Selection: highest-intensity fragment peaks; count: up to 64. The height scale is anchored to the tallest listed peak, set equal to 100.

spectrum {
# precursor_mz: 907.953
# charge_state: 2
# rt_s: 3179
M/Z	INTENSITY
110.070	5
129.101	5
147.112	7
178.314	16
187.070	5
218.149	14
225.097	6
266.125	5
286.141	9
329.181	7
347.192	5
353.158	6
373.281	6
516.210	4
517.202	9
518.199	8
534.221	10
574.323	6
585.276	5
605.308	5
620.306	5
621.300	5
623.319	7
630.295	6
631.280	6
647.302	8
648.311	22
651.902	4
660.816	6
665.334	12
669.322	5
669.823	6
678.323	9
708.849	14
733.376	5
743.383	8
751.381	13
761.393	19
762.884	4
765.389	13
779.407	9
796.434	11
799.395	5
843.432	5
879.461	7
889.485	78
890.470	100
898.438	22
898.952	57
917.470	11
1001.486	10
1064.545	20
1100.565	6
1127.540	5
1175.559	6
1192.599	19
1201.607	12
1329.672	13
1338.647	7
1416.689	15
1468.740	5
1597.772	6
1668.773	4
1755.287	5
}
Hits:
  EGVLSHQFTQNNLEAK, confident
Mods: none | Formula: C78H123N23O27 | Intensity explained: 48% | Bond coverage: 14 of 15 | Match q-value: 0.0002 | Observed mass: 1813.891 Da
Peak assignments:
| m/z | ion |
|---|---|
| 110.07 | imm(H) |
| 147.11 | y1 |
| 187.07 | b2 |
| 218.15 | y2 |
| 225.10 | int SH |
| 266.13 | int HQ |
| 286.14 | b3 |
| 329.18 | y3-H2O |
| 347.19 | y3 |
| 353.16 | int SHQ |
| 574.32 | y5 |
| 605.31 | b6-H2O |
| 621.30 | b11(2+) |
| 623.32 | b6 |
| 665.33 | y11(2+) |
| 669.32 | b12-H2O(2+) |
| 669.82 | b12-H2O(2+)+i |
| 678.32 | b12(2+) |
| 708.85 | y12(2+) |
| 733.38 | b7-H2O |
| 751.38 | b7 |
| 765.39 | y13(2+) |
| 799.40 | b14(2+) |
| 843.43 | y15(2+) |
| 898.44 | b8 |
| 898.95 | parent-H2O(2+) |
| 917.47 | y8 |
| 1064.55 | y9 |
| 1127.54 | b10 |
| 1175.56 | y10-NH3 |
| 1192.60 | y10 |
| 1329.67 | y11 |
| 1416.69 | y12 |
| 1468.74 | b13 |
| 1597.77 | b14 |
| 1668.77 | b15 |

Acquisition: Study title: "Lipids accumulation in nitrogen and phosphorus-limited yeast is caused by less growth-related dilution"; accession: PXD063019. The study covers Yarrowia lipolytica and Rhodotorula toruloides. The sample: strain: IFO0880; material: cells; method: label-free data-dependent acquisition, Orbitrap Fusion Lumos. The proteins were cleaved with trypsin. Fragmentation type: HCD.